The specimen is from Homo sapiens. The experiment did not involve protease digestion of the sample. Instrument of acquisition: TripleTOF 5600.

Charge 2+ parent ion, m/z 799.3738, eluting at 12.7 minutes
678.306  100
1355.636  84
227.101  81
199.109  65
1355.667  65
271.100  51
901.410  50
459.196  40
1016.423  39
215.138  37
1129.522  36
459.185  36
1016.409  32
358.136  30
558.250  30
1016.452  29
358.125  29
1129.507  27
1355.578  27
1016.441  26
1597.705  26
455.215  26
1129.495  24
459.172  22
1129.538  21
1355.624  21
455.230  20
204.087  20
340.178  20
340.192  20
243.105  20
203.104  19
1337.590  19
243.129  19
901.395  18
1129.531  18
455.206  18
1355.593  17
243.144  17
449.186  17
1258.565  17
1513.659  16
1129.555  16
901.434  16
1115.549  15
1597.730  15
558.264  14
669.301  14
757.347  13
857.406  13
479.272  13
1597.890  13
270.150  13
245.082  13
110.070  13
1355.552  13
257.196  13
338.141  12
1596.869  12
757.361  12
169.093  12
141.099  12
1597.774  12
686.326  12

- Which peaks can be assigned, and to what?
  271.100 y2 | 358.136 y3 | 459.185 y4 | 558.250 y5 | 757.347 y7 | 901.395 y9 | 1016.423 y10 | 1129.507 y11 | 1258.565 y12 | 1355.593 y13 | 678.306 y13^2 | 340.192 b3 | 1337.590 y13-H2O | 669.301 y13-H2O^2 | 215.138 a2 | 1597.730 parent | 455.215 int(PELD) | 110.070 imm. H

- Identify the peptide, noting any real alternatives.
  IEPELDGSAQVTSHD, 0.99

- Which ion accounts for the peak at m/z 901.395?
  The identity of the m/z 901.395 peak is y9: the last 9 residues (GSAQVTSHD), charge 1+.

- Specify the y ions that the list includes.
  y2, y3, y4, y5, y7, y9, y10, y11, y12 and y13.

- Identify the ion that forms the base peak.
  The ion at m/z 678.306 is y13^2, corresponding to the last 13 residues (PELDGSAQVTSHD), charge 2+.